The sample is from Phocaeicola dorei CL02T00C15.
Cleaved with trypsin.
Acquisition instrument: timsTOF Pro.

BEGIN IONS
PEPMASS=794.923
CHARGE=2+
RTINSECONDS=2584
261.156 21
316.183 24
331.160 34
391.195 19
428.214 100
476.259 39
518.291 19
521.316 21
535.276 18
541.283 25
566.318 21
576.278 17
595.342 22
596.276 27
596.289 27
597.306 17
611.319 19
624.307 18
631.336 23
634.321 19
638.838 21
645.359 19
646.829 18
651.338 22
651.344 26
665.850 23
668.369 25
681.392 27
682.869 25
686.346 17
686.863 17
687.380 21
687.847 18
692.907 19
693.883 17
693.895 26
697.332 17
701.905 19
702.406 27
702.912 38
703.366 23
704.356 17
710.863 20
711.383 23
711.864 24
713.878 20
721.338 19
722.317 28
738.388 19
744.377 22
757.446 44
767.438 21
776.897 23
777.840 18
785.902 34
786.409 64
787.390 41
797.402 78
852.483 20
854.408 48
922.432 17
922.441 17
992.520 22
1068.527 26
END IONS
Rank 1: NRPIEESLELFNK
Confidence: good, 90%
Modifications: none; Formula: C70H113N19O23; Monoisotopic mass: 1587.8257 Da; Bond coverage: 3 of 12
Ions assigned:
* 786.409 = precursor-NH3++
* 785.902 = precursor-H2O++
* 1068.527 = b9
* 651.338 = y11-NH3++
* 261.156 = y2
* 521.316 = y4
* 611.319 = y10++
* 391.195 = y3-NH3